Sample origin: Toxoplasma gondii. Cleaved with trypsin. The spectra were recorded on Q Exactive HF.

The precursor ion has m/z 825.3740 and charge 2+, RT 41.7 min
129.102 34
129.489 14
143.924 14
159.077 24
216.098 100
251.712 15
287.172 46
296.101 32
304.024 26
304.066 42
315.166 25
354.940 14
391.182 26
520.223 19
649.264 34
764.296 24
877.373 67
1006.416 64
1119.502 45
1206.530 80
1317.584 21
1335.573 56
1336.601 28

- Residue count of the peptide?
  Number of residues: 15.

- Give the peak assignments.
  129.102 y_1-H2O; 159.077 b_2; 216.098 b_3; 287.172 a_4; 315.166 b_4; 391.182 y_3; 520.223 y_4; 649.264 y_5; 764.296 y_6; 877.373 y_7; 1006.416 y_8; 1119.502 y_9; 1206.530 y_10; 1317.584 y_11-H2O; 1335.573 y_11

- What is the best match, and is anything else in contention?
  1. TGGVESLELDEEDEK: 99%